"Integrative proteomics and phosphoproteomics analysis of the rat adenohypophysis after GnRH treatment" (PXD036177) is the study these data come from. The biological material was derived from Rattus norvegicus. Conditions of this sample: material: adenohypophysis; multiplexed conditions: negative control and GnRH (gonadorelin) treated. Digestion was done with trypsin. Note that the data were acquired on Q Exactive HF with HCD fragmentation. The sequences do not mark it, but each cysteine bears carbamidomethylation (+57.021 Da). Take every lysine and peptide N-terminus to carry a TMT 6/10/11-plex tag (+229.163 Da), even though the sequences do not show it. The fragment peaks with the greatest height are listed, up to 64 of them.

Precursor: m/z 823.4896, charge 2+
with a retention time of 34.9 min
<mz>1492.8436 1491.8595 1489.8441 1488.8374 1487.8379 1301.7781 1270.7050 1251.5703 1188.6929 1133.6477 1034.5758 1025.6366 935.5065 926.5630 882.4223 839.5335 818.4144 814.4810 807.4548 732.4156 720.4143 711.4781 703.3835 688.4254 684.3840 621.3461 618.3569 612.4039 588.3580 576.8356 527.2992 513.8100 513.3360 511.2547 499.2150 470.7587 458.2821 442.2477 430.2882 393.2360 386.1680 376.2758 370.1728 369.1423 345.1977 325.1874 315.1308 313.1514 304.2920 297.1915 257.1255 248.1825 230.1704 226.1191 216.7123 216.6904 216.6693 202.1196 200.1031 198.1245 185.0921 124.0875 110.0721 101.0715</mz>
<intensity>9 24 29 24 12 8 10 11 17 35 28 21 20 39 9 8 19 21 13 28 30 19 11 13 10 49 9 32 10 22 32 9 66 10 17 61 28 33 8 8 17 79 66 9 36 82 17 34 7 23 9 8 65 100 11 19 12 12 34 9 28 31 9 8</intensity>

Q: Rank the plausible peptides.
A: DLYVSQVVHK
Probability correct: 99%

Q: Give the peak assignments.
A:
y1	376.28
y2	513.34
whole tag	230.17
b3	621.35
y6	926.56
b1	345.20
b8	1133.65
y3	612.40
b4	720.41
b7	1034.58
b2	458.28
y7	1025.64
precursor-18^2+	814.48
b6	935.51
y4	711.48
y8	1188.69
b5	807.45
b9	1270.71
imm(H)	110.07
y5	839.53
a2	430.29
y9	1301.78
imm(Q)	101.07

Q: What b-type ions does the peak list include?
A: b1, b2, b3, b4, b5, b6, b7, b8 and b9.

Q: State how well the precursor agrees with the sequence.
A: The deviation from the calculated m/z of 823.4875 is +2.5 ppm.

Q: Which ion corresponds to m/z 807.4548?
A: Peak m/z 807.4548 -> b5: the first 5 residues (DLYVS), charge 1+.

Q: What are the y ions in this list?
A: y1, y2, y3, y4, y5, y6, y7, y8 and y9.